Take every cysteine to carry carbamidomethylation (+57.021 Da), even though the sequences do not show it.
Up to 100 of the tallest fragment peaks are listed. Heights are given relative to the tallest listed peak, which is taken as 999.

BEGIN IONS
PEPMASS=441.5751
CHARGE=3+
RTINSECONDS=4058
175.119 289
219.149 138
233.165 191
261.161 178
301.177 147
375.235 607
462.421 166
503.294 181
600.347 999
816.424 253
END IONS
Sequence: LFFVSEPQSIR [very high]
Mods: none; Formula: C62H95N15O17; Calculated mass: 1321.7030 Da; Mass error: +0.3 ppm; Matched intensity: 86%; Cleavages seen: 6 of 10; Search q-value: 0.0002; From protein: Titin (Ttn, A2ASS6); Taxon: Mus musculus
Fragment annotation:
175.119 y1
375.235 y3
503.294 y4
600.347 y5
816.424 y7
261.161 b2
233.165 a2

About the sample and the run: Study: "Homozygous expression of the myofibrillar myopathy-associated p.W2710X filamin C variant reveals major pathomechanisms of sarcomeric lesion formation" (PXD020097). Derived from Mus musculus. Sample details: material: soleus muscle fiber sarcoplasm, laser-microdissected; extract: tryptic digest. Proteins were proteolysed with trypsin. Instrument of acquisition: Q Exactive.